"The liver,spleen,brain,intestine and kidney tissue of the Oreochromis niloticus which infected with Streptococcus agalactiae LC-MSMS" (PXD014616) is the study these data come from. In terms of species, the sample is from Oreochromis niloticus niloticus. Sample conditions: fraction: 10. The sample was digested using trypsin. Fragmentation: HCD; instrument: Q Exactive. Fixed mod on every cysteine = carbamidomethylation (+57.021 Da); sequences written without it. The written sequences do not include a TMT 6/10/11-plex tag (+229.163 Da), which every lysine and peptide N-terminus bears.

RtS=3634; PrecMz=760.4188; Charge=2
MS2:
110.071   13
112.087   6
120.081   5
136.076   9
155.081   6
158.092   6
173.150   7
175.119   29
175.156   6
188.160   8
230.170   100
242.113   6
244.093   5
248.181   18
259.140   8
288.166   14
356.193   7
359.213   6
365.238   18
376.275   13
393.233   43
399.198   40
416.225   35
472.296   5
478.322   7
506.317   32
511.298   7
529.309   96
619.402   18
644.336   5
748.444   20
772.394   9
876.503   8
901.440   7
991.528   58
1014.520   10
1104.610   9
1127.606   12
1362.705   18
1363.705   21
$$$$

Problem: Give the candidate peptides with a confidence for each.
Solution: YLLEQDIPGSR
Match confidence: 99%

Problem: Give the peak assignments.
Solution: 175.119 -> y1; 416.225 -> y4; 529.309 -> y5; 644.336 -> y6; 772.394 -> y7; 901.440 -> y8; 1014.520 -> y9; 1127.606 -> y10; 393.233 -> b1; 506.317 -> b2; 619.402 -> b3; 748.444 -> b4; 876.503 -> b5; 991.528 -> b6; 1104.610 -> b7; 158.092 -> y1-NH3; 399.198 -> y4-NH3; 511.298 -> y5-H2O; 365.238 -> a1; 478.322 -> a2; 155.081 -> PG internal; 242.113 -> PGS internal; 244.093 -> QD internal; 112.087 -> R-NH3 immonium; 136.076 -> Y immonium; 230.170 -> tag ion

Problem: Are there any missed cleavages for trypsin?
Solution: No site was missed.

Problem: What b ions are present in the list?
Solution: b1, b2, b3, b4, b5, b6 and b7.

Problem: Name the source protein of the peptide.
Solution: EH domain containing 2 (EHD2, I3J8B6), residues 75 to 85.

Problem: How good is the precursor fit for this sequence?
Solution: Referenced to the computed m/z of 760.4195, the error is -1.0 ppm.